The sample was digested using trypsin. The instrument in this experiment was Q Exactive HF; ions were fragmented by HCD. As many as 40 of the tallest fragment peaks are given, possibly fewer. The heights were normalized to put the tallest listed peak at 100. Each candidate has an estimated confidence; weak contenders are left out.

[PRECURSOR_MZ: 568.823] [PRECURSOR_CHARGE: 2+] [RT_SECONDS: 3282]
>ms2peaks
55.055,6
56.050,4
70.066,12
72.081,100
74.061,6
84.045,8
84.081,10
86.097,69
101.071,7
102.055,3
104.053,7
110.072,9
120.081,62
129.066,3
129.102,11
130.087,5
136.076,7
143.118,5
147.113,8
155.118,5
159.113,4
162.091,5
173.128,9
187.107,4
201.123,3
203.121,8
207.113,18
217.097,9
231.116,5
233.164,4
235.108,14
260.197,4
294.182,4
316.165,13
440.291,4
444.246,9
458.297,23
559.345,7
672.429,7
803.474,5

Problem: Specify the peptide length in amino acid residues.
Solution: 10 residues long.

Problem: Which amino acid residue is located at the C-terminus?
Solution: Residue: lysine (K).

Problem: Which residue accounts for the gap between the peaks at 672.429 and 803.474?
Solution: The difference is 131.045, which corresponds to methionine (M), residue mass 131.040.

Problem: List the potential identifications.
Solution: FSVMLTPTIK
Estimated probability: 99%
Other candidates: none close

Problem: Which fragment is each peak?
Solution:
70.07 → immonium P
72.08 → immonium V
74.06 → immonium T
84.08 → immonium K-NH3
86.10 → immonium L/I
104.05 → immonium M
120.08 → immonium F
129.10 → y1-H2O
130.09 → y1-NH3
147.11 → y1
159.11 → int(SV-CO)
187.11 → int(SV)
203.12 → int(VM-CO)
207.11 → a2
217.10 → b2-H2O
231.12 → int(VM)
235.11 → b2
260.20 → y2
316.17 → b3-H2O
440.29 → y4-H2O
458.30 → y4
559.35 → y5
672.43 → y6
803.47 → y7

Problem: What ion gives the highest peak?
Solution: The signal at m/z 72.081 is annotated immonium V: the immonium ion of valine.

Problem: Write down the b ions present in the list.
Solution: b2.

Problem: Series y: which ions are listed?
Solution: y1, y2, y4, y5, y6 and y7.

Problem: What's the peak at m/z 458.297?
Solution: What appears at m/z 458.297 is y4, namely the last 4 residues (PTIK), charge 1+.